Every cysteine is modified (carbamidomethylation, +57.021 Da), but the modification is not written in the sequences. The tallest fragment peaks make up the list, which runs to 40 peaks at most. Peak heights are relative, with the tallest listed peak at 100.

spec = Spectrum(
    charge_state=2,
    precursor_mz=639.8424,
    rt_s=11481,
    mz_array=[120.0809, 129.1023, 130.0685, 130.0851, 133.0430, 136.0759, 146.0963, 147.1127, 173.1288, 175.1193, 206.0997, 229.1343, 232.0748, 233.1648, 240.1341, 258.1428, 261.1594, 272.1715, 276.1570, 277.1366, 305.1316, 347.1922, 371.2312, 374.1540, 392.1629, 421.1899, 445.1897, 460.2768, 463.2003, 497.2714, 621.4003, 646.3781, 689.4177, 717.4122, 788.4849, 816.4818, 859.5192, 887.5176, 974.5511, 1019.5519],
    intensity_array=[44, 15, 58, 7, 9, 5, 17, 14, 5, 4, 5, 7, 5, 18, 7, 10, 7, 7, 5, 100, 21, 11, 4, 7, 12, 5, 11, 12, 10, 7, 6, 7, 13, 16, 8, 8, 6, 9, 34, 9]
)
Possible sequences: {"(+26.02)-FMSAVASVLAEK": 0.85}
Precursor mass error: +1.0 ppm
Bond coverage: 9 of 11
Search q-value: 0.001
Organism: Taeniopygia guttata
Neutral mass: 1277.670 Da
Order taken from the database: F1-M2, S7-V8
Annotated peaks: 277.1366 = a2, 120.0809 = imm(F), 974.5511 = y10, 305.1316 = b2, 146.0963 = a1, 717.4122 = y7, 129.1023 = y1-18, 147.1127 = y1, 460.2768 = y4, 392.1629 = b3, 445.1897 = b4-18, 347.1922 = y3, 463.2003 = b4, 258.1428 = y2-18, 887.5176 = y9, 816.4818 = y8, 646.3781 = y6, 130.0851 = y1-17, 374.1540 = b3-18, 276.1570 = y2, 371.2312 = ASVL internal

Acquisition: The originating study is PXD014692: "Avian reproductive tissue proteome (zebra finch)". The sample comes from Taeniopygia guttata. Conditions of this sample: run type: fraction series; extract: RIPA buffer protein extract, SDS-PAGE in-gel tryptic digest. The proteins were cleaved with trypsin. MS instrument: Q Exactive | fragmentation: HCD.